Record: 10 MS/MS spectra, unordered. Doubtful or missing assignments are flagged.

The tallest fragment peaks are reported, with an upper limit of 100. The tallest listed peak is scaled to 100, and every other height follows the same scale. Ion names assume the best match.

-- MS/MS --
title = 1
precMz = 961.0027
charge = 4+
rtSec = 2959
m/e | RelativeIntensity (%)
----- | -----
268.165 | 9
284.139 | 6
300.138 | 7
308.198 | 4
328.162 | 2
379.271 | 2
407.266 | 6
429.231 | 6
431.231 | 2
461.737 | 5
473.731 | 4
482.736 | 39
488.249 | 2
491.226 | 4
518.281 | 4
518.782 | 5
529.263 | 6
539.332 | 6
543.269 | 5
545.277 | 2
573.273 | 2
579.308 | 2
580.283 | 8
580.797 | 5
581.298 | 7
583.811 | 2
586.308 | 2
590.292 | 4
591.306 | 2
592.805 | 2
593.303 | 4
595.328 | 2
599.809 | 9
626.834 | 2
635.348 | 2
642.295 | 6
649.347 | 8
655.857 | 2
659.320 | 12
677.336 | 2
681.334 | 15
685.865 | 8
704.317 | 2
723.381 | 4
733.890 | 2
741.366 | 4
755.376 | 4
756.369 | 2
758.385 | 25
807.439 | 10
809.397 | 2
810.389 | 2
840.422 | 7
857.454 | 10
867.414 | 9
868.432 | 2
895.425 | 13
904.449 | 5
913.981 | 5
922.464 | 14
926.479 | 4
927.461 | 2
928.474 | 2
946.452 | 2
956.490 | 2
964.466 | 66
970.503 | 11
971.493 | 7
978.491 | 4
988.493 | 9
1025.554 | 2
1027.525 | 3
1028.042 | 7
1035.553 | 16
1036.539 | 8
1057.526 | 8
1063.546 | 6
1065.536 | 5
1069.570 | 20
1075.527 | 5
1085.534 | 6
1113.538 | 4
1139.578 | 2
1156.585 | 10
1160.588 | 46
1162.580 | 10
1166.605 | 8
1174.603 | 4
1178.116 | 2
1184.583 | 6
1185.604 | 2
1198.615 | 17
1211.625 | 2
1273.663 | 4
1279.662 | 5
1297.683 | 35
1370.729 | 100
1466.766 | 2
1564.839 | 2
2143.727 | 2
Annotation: 268.165 = int. VPA, 284.139 = int. PW, 308.198 = int. PLP, 328.162 = int. GGNV, 407.266 = int. VPLP, 431.231 = int. YVPA, 461.737 = b9 2+, 473.731 = y8-H2O 2+, 482.736 = y8 2+, 488.249 = int. PAVYG, 518.281 = b10 2+, 518.782 = b10 2+ 13C, 545.277 = int. PAVYGG, 580.283 = y5, 580.797 = y10 2+, 581.298 = y10 2+ 13C, 599.809 = b11 2+, 649.347 = b12 2+, 681.334 = y6, 685.865 = y12 2+, 867.414 = y7, 904.449 = b9-H2O, 922.464 = b9, 946.452 = y8-H2O, 956.490 = precursor-H2O 4+, 964.466 = y8, 978.491 = b19 2+, 1028.042 = b20 2+, 1035.553 = b10, 1063.546 = y9, 1160.588 = y10, 1198.615 = b11, 1273.663 = y11, 1279.662 = b12-H2O, 1297.683 = b12, 1370.729 = y12, 1564.839 = b15
Best hit: IDPHTGTSILYVPAVYGGNVVMSVPLPVPWTGYQGR
Match confidence: fairly high
Modified residues: none
Formula: C178H270N44O49S

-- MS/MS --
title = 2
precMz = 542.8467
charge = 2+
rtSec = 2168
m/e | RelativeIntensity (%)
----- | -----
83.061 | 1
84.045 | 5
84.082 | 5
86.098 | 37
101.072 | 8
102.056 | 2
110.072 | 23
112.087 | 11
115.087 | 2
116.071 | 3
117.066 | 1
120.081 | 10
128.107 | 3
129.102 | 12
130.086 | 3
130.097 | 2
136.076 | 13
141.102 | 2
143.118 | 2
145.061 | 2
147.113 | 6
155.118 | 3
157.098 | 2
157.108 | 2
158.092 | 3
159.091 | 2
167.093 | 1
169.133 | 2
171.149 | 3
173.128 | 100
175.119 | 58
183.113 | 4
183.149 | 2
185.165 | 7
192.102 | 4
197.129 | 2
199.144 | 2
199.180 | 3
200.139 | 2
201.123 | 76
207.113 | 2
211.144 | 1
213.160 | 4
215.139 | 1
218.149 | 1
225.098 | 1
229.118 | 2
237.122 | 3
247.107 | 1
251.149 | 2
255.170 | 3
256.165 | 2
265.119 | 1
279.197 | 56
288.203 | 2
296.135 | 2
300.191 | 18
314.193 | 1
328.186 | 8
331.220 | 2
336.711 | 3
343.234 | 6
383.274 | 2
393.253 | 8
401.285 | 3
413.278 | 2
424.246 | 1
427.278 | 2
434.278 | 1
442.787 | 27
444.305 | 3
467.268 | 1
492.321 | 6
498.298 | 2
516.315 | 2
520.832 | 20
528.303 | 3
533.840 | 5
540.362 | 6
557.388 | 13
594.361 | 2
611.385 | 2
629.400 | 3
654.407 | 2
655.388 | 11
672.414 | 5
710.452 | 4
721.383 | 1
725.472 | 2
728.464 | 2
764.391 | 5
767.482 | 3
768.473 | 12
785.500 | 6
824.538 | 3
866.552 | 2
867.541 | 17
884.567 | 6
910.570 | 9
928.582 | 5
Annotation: 86.098 = immonium L/I, 112.087 = immonium R-NH3, 157.108 = y1-H2O, 158.092 = y1-NH3, 171.149 = int. VV-CO, 173.128 = a2, 175.119 = y1, 183.113 = b2-H2O, 185.165 = int. VL-CO, 199.144 = int. VV, 201.123 = b2, 213.160 = int. VL, 229.118 = int. LD, 279.197 = y4 2+, 300.191 = b3, 314.193 = y2-NH3, 328.186 = int. VLD, 331.220 = y2, 336.711 = y5 2+, 383.274 = int. LLR, 393.253 = y6 2+, 413.278 = b4, 427.278 = y3-NH3, 434.278 = y7-NH3 2+, 442.787 = y7 2+, 444.305 = y3, 492.321 = y8 2+, 528.303 = b5, 533.840 = precursor-H2O 2+, 540.362 = y4-NH3, 557.388 = y4, 654.407 = y5-H2O, 655.388 = y5-NH3, 672.414 = y5, 767.482 = y6-H2O, 768.473 = y6-NH3, 785.500 = y6, 866.552 = y7-H2O, 867.541 = y7-NH3, 884.567 = y7, 910.570 = b8
Best hit: TVVLDLLRR
Match confidence: high
Modified residues: none
Formula: C48H89N15O13

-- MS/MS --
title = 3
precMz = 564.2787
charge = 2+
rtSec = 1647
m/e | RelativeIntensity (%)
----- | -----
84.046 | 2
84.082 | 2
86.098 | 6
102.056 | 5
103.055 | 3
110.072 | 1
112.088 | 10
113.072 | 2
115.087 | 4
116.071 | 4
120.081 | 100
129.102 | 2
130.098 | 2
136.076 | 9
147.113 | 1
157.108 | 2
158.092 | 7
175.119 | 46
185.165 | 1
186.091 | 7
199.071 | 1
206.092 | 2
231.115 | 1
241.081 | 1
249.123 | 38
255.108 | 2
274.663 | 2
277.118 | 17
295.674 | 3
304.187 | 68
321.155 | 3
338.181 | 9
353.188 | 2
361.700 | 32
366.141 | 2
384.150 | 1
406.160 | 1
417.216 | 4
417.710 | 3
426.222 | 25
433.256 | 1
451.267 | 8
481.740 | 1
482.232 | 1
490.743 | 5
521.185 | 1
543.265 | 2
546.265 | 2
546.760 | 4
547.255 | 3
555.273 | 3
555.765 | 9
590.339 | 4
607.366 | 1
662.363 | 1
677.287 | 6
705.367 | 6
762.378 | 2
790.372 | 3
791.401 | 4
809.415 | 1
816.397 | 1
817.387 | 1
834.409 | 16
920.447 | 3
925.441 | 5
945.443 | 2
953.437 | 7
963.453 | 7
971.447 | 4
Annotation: 84.046 = immonium E-H2O, 86.098 = immonium L/I, 102.056 = immonium E, 112.088 = immonium R-NH3, 120.081 = immonium F, 136.076 = immonium Y, 157.108 = y1-H2O, 158.092 = y1-NH3, 175.119 = y1, 249.123 = a2, 277.118 = b2, 295.674 = y4-NH3 2+, 304.187 = y4 2+, 321.155 = y2-NH3, 338.181 = y2, 353.188 = y5-NH3 2+, 361.700 = y5 2+, 406.160 = b3, 417.216 = y6-H2O 2+, 417.710 = y6-NH3 2+, 426.222 = y6 2+, 433.256 = y3-H2O, 451.267 = y3, 481.740 = y7-H2O 2+, 482.232 = y7-NH3 2+, 490.743 = y7 2+, 521.185 = b4, 555.273 = precursor-H2O 2+, 555.765 = precursor-NH3 2+, 590.339 = y4-NH3, 607.366 = y4, 677.287 = b5, 705.367 = y5-NH3, 762.378 = a6, 790.372 = b6, 834.409 = y6-NH3, 925.441 = a7, 953.437 = b7, 963.453 = y7-NH3
Best hit: FEEDRIYR
Match confidence: high
Modified residues: none
Formula: C50H74N14O16

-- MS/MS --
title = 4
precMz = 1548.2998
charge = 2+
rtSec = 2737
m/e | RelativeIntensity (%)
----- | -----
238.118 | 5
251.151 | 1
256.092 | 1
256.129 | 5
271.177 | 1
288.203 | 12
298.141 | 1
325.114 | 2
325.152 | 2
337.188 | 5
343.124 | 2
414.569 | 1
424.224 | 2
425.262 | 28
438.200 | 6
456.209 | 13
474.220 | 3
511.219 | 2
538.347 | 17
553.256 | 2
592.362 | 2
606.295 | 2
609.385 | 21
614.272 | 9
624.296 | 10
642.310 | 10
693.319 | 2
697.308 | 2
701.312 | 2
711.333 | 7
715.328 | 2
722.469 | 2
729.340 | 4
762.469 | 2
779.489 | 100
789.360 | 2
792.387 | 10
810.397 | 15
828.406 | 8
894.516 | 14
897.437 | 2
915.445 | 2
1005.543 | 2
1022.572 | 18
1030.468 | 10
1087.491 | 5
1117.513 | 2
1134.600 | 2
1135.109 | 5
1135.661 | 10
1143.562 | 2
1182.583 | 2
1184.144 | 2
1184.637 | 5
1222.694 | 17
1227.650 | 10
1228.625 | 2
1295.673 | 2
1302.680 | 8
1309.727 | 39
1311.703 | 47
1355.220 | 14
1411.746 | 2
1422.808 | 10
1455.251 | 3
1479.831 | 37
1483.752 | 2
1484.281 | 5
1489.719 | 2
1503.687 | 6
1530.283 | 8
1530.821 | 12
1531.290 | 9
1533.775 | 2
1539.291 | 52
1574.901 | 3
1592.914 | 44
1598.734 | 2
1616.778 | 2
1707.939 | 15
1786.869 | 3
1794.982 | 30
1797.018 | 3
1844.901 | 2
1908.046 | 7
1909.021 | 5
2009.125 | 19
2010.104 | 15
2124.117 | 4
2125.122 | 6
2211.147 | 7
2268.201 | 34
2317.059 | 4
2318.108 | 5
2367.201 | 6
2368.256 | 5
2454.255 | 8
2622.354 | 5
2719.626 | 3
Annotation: 238.118 = int. SPA-H2O, 251.151 = int. LH, 256.092 = b3-H2O, 256.129 = int. SPA, 271.177 = y2-NH3, 288.203 = y2, 425.262 = y3, 456.209 = b5-H2O, 474.220 = b5, 538.347 = y4, 553.256 = b6-H2O, 592.362 = y5-NH3, 609.385 = y5, 624.296 = b7-H2O, 642.310 = b7, 711.333 = b8-H2O, 722.469 = y6, 729.340 = b8, 762.469 = y7-NH3, 779.489 = y7, 810.397 = b9-H2O, 828.406 = b9, 894.516 = y8, 1005.543 = y9-NH3, 1022.572 = y9, 1087.491 = b12, 1134.600 = y22 2+, 1135.109 = y22 2+ 13C, 1135.661 = y10, 1184.144 = y23 2+, 1222.694 = y11, 1227.650 = y24 2+, 1302.680 = y26-H2O 2+, 1309.727 = y12, 1311.703 = y26 2+, 1355.220 = y27 2+, 1411.746 = y28 2+, 1422.808 = y13, 1455.251 = y29 2+, 1479.831 = y14, 1483.752 = y30 2+, 1503.687 = b16, 1539.291 = precursor-H2O 2+, 1574.901 = y15-H2O, 1592.914 = y15, 1598.734 = b17-H2O, 1616.778 = b17, 1707.939 = y16, 1786.869 = b19, 1794.982 = y17, 1908.046 = y18, 2009.125 = y19, 2124.117 = y20, 2125.122 = y20 13C, 2211.147 = y21, 2268.201 = y22, 2454.255 = y24, 2622.354 = y26
Best hit: EGSLSPASVGSDTLSDLGISSLQDGLALHIR
Match confidence: high
Modified residues: none
Formula: C131H219N37O49

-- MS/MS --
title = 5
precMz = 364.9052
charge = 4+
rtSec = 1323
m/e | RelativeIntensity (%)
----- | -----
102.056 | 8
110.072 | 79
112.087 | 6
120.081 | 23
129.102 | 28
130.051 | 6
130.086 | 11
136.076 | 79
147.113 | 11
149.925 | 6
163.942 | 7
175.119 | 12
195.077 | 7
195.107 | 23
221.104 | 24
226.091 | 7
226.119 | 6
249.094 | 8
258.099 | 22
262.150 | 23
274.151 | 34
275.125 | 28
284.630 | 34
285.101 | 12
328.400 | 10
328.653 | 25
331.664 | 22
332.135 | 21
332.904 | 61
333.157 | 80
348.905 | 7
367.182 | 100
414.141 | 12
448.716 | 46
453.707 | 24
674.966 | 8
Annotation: 102.056 = immonium E, 110.072 = immonium H, 112.087 = immonium R-NH3, 136.076 = immonium Y, 175.119 = y1, 221.104 = b2-CH4SO, 262.150 = y2, 274.151 = y4 2+, 285.101 = b2, 331.664 = y5 2+, 348.905 = precursor-CH4SO 4+, 367.182 = y6 2+, 414.141 = b3, 448.716 = y7 2+
Best hit: HM(+15.99)EM(+15.99)YADRESR
Match confidence: high
Modified residues: oxidation on M2 and oxidation on M4
Formula: C57H89N19O22S2

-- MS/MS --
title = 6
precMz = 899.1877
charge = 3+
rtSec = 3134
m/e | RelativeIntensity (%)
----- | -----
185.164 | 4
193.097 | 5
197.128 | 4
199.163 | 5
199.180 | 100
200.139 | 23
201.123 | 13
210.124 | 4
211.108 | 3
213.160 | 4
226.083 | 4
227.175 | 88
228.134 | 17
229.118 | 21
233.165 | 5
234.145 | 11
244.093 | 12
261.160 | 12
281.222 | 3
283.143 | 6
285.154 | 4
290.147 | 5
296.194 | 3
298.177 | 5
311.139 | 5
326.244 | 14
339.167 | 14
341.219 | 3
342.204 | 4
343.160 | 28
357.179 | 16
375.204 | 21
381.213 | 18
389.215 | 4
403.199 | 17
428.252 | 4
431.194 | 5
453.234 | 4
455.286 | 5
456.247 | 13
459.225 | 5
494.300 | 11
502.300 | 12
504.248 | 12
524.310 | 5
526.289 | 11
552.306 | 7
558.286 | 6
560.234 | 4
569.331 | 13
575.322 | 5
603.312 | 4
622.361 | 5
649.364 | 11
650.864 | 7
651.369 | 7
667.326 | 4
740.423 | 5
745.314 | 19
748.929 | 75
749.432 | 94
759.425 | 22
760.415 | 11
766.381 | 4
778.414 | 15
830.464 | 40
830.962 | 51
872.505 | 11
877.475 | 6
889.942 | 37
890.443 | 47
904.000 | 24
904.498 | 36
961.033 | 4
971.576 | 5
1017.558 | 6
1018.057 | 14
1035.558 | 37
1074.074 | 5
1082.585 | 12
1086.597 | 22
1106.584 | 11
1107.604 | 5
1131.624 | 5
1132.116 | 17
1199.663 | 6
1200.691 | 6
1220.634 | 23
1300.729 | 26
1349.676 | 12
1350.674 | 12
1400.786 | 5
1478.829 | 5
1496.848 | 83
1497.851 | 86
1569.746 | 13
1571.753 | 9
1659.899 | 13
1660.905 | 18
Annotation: nothing assigned
Best hit: no confident match

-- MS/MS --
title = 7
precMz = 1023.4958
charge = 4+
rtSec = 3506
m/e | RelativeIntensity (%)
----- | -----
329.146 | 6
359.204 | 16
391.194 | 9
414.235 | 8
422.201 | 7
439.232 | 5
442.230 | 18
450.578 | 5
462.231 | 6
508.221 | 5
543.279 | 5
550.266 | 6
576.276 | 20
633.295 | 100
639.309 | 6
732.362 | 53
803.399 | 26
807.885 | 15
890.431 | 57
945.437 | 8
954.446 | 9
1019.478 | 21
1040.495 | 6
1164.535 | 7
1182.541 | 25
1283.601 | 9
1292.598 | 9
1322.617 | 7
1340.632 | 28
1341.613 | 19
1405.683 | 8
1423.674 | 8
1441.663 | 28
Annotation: nothing assigned
Best hit: no reliable match

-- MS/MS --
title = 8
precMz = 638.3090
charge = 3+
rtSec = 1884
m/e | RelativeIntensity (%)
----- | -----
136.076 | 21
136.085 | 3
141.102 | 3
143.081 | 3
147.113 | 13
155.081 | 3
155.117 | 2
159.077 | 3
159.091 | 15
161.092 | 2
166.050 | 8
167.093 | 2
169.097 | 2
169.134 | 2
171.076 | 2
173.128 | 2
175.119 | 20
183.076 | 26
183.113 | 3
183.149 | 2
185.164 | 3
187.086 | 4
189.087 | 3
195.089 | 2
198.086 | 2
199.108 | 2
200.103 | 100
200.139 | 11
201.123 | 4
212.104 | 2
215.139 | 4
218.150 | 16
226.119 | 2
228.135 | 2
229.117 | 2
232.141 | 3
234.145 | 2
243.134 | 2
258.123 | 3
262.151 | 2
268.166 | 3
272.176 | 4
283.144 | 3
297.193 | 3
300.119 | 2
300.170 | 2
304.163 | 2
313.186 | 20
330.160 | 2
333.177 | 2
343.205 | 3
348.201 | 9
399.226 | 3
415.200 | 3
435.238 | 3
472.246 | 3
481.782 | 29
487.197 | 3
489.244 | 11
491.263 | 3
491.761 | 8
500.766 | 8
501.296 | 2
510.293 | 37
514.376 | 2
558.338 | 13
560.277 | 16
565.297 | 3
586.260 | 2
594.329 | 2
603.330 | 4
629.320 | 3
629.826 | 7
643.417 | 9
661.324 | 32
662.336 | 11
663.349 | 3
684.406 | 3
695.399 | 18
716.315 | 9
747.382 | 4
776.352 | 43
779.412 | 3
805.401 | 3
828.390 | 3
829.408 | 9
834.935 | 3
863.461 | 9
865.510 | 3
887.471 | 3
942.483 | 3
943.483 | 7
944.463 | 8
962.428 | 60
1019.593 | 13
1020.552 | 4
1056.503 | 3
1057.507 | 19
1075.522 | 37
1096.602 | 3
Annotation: nothing assigned
Best hit: none found

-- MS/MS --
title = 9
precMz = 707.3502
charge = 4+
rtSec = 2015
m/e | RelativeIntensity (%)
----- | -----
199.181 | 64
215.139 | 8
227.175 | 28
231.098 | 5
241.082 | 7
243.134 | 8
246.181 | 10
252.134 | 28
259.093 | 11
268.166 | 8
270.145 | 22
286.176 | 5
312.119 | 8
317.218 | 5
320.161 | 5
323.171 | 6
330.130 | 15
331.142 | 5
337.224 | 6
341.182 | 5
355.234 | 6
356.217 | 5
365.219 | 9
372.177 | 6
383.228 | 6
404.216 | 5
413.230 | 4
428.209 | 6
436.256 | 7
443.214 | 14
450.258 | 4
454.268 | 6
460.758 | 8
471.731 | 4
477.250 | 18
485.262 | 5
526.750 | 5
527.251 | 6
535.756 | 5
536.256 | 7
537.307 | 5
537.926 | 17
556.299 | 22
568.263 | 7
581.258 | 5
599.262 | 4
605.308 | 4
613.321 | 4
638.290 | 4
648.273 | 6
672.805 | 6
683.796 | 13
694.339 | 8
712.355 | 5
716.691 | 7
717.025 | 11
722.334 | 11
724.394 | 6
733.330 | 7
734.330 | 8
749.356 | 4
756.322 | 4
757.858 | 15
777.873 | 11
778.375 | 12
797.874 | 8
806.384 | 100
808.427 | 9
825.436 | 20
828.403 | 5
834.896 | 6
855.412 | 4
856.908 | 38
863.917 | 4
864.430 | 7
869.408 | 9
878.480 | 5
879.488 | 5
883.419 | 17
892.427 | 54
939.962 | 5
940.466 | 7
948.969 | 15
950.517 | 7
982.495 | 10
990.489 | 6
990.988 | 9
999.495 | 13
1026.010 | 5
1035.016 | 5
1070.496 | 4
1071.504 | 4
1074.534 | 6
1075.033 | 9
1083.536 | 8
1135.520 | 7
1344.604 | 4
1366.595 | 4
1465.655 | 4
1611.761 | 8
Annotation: nothing assigned
Best hit: no confident match

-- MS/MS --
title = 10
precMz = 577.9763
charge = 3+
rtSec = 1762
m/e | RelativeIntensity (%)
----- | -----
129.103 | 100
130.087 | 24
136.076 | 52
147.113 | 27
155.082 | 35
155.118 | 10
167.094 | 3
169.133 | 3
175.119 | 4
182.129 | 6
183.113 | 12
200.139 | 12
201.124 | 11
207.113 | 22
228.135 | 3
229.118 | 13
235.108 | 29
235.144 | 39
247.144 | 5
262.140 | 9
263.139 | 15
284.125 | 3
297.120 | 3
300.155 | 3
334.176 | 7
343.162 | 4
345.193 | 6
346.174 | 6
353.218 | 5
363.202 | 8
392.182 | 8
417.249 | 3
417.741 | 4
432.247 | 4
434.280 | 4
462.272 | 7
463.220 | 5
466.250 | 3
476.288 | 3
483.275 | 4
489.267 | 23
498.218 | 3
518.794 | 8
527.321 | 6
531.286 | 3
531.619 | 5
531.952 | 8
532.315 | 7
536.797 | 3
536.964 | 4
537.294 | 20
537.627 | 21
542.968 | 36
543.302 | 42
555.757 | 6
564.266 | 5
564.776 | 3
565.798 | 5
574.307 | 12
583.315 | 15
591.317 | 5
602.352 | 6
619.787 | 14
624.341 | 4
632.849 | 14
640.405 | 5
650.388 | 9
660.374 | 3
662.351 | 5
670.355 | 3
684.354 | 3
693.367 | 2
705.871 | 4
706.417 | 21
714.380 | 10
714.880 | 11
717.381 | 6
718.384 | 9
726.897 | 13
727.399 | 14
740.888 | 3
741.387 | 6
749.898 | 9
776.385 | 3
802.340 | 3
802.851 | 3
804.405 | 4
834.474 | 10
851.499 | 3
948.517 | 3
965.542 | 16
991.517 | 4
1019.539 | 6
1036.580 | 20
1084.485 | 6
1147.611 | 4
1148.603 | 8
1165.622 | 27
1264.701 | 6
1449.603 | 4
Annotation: nothing assigned
Best hit: not identified

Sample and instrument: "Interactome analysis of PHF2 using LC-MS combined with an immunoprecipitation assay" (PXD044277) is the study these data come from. This one is from Homo sapiens. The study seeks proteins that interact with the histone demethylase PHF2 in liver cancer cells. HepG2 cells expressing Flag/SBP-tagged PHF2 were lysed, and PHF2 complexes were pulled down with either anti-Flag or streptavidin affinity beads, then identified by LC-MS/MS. Conditions of this sample: strain: HepG2; material: cells; genotype: overexpression of Flag/SBP-tagged PHF2; extract: streptavidin affinity pull-down; treatment: bait: Flag/SBP-PHF2. The proteins were cleaved with trypsin. Spectra were recorded on Q Exactive using HCD fragmentation.